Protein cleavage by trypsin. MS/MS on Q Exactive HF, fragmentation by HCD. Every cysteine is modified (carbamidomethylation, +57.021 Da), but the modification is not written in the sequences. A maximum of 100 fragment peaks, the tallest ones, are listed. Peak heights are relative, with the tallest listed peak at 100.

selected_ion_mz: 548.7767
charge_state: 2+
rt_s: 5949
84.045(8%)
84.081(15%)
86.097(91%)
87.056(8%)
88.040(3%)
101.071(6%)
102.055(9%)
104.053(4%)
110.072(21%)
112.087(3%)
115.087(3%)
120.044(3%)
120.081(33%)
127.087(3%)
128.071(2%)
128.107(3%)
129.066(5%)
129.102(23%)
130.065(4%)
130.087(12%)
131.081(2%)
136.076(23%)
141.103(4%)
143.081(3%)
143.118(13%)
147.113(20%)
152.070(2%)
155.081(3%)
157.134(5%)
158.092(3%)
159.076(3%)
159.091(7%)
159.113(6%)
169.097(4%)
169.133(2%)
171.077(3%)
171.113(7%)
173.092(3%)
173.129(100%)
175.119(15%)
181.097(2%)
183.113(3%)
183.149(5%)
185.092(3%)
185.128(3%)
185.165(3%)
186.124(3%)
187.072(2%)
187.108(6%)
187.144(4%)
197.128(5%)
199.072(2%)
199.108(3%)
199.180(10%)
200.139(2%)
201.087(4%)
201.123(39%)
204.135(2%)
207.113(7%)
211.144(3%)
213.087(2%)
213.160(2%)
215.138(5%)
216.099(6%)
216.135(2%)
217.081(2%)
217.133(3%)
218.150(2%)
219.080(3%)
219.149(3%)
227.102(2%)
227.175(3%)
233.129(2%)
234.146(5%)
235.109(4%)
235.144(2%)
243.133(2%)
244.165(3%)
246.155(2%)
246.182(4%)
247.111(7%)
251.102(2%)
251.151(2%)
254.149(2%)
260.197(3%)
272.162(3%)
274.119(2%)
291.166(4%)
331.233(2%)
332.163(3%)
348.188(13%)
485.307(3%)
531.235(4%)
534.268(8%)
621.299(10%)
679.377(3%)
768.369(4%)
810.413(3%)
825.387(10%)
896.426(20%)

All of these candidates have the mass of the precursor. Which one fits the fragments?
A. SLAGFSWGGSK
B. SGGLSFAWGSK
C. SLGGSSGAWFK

A: SLAGFSWGGSK.

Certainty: 99%
Peaks accounted for:
| m/z | ion |
|---|---|
| 147.113 | y1 |
| 234.146 | y2 |
| 291.166 | y3 |
| 348.188 | y4 |
| 534.268 | y5 |
| 621.299 | y6 |
| 768.369 | y7 |
| 825.387 | y8 |
| 896.426 | y9 |
| 201.123 | b2 |
| 272.162 | b3 |
| 129.102 | y1-18 |
| 130.087 | y1-17 |
| 216.135 | y2-18 |
| 183.113 | b2-18 |
| 254.149 | b3-18 |
| 173.129 | a2 |
| 244.165 | a3 |
| 101.071 | int AG-28 |
| 129.066 | int AG |
| 157.134 | int LA-28 |
| 185.128 | int LA |
| 207.113 | int FS-28 |
| 235.109 | int FS |
| 274.119 | int SW |
| 84.081 | imm(K-17) |
| 86.097 | imm(L/I) |
| 120.081 | imm(F) |
| 159.091 | imm(W) |